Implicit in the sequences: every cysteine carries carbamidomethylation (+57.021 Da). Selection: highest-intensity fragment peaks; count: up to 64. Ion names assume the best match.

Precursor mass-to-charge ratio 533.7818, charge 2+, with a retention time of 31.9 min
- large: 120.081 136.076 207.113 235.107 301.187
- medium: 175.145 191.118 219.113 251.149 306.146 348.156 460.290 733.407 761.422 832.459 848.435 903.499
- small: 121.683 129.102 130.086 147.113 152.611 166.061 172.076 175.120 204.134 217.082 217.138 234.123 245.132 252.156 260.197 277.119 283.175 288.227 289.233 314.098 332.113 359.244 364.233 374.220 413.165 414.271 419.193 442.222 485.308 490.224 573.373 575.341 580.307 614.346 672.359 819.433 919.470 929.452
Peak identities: 147.113: y1 +K, 204.134: y2 +G, 301.187: y3 +P, 414.271: y4 +L, 485.308: y5 +A, 614.346: y6 +E, 761.422: y7 +F, 832.459: y8 +A, 903.499: y9 +A, 235.107: b2 +YA, 306.146: b3 +A, 129.102: y1-H2O, 130.086: y1-NH3, 283.175: y3-H2O, 207.113: a2, 191.118: internal AF-CO, 219.113: internal AF, 277.119: internal FE, 348.156: internal AFE, 419.193: internal AAFE, 120.081: immonium F, 136.076: immonium Y
Proposed peptides:
- YAAFEALPGK (prob. 99%)
Modifications: none | Elemental formula: C51H75N11O14 | Calculated monoisotopic mass: 1065.5495 Da | Precursor mass error: -0.4 ppm | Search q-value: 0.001 | Precursor neutral mass: 1065.549 Da

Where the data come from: The study covers Escherichia coli and Saccharomyces cerevisiae. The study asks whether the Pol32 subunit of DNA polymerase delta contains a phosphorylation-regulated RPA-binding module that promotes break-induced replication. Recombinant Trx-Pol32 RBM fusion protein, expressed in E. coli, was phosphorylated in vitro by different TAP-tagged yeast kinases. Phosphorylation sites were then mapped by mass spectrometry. Experimental condition: material: recombinant Trx-Pol32 RBM (aa 248-264) fusion protein expressed in E. coli; treatment: in vitro kinase reaction with TAP-tagged Cdc5. Protease for the digest: trypsin. MS instrument: Orbitrap Exploris 480 | fragmentation: HCD.